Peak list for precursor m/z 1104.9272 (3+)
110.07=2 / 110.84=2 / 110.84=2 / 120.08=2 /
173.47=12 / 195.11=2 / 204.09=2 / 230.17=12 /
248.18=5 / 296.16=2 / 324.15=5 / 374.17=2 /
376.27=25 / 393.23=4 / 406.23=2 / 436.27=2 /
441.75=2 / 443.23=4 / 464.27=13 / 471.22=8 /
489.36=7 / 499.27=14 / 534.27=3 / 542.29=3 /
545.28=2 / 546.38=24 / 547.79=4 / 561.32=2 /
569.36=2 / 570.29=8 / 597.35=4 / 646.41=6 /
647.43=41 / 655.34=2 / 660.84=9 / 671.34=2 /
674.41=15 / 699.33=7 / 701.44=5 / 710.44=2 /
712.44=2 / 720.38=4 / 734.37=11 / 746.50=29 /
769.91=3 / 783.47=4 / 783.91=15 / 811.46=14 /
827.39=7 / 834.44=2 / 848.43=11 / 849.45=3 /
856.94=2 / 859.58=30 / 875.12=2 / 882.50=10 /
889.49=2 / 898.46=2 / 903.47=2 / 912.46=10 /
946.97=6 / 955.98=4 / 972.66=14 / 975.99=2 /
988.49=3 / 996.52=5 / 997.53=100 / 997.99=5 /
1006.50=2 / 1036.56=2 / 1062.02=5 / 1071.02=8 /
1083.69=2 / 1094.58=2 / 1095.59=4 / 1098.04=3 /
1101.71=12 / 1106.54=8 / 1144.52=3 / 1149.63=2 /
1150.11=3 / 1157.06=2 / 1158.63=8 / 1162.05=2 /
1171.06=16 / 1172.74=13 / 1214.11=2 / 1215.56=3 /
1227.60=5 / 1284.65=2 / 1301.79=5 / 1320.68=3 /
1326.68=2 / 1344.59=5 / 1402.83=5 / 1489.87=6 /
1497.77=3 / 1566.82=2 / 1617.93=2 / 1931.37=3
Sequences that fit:
1) (+229.16)-YAPIHADPPEFVEQSTEAEILVTGIK(+229.16) | 99%
Formula: C146[13C]8H240N32[15N]2O46; Monoisotopic mass: 3311.7695 Da; Share of listed intensity explained: 83%; Backbone bonds with an ion: 24 of 25; Protein's organism: Chaetomium thermophilum; Precursor neutral mass: 3311.760 Da
Assigned peaks:
| m/z | ion |
|---|---|
| 110.07 | imm. H |
| 120.08 | imm. F |
| 195.11 | int(PP) |
| 230.17 | cleaved tag |
| 324.15 | int(PPE) |
| 374.17 | int(PEF) |
| 376.27 | y1 |
| 393.23 | b1 |
| 406.23 | b5^2+ |
| 436.27 | a2 |
| 441.75 | b6^2+ |
| 464.27 | b2 |
| 471.22 | int(PPEF) |
| 489.36 | y2 |
| 499.27 | b7^2+ |
| 534.27 | int(PIHAD) |
| 546.38 | y3 |
| 547.79 | b8^2+ |
| 561.32 | b3 |
| 570.29 | int(PPEFV) |
| 646.41 | a4 |
| 647.43 | y4 |
| 660.84 | b10^2+ |
| 674.41 | b4 |
| 699.33 | int(PPEFVE) |
| 734.37 | b11^2+ |
| 746.50 | y5 |
| 783.47 | a5 |
| 783.91 | b12^2+ |
| 811.46 | b5 |
| 848.43 | b13^2+ |
| 859.58 | y6 |
| 882.50 | b6 |
| 912.46 | b14^2+ |
| 946.97 | b15-H2O^2+ |
| 955.98 | b15^2+ |
| 972.66 | y7 |
| 997.53 | b7 |
| 997.99 | b16-NH3^2+ |
| 1006.50 | b16^2+ |
| 1062.02 | b17-H2O^2+ |
| 1071.02 | b17^2+ |
| 1083.69 | y8-H2O |
| 1094.58 | b8 |
| 1098.04 | b18-NH3^2+ |
| 1101.71 | y8 |
| 1106.54 | b18^2+ |
| 1150.11 | y19-NH3^2+ |
| 1158.63 | y19^2+ |
| 1162.05 | b19-H2O^2+ |
| 1171.06 | b19^2+ |
| 1172.74 | y9 |
| 1227.60 | b20^2+ |
| 1301.79 | y10 |
| 1320.68 | b10 |
| 1402.83 | y11 |
| 1489.87 | y12 |
| 1566.82 | b12 |
| 1617.93 | y13 |

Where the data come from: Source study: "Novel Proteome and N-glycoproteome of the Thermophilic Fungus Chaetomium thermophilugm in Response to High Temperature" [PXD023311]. Species sampled: Thermochaetoides thermophila. Enzymatic digestion was performed using trypsin. Recorded with HCD fragmentation (instrument: Q Exactive Plus).